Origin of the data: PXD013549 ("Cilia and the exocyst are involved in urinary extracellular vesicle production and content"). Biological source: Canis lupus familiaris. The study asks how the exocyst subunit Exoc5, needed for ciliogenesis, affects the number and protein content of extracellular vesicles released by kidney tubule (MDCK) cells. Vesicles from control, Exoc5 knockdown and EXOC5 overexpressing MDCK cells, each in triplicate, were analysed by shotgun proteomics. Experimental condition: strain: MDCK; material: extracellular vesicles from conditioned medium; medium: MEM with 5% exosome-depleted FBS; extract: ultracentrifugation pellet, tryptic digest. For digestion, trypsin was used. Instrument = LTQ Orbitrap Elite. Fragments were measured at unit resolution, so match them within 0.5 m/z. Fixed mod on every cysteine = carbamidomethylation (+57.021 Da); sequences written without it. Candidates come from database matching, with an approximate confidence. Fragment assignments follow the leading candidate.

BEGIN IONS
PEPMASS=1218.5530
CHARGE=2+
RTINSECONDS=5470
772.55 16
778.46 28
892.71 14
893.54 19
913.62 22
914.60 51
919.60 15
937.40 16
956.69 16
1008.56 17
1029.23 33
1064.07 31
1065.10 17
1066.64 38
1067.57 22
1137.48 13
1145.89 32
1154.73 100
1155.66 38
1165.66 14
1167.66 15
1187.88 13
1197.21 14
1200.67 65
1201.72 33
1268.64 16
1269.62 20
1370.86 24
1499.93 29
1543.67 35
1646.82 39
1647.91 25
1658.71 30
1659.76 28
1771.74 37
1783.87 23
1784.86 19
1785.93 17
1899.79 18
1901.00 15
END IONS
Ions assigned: y6 778.46 | y7 893.54 | y8 1008.56 | y10 1269.62 | y11 1370.86 | y12 1499.93 | y13 1646.82 | y14 1783.87 | y14^2+ 892.71 | y17^2+ 1029.23 | b8 937.40 | b9 1066.64 | b10 1167.66 | b11 1268.64 | b13 1543.67 | b14 1658.71 | b15 1771.74 | b16 1899.79 | b18^2+ 1064.07 | b19^2+ 1145.89 | b13^2+ or b7-18 772.55 | b9 M+1 1067.57 | y13 M+1 1647.91 | b14 M+1 1659.76 | y14 M+1 1784.86
Candidate: TYDATTHFETTCDDIKNIYK (fairly confident)
Modified residues: only the fixed ones
Explained intensity: 58%
Bond coverage: 14 of 19
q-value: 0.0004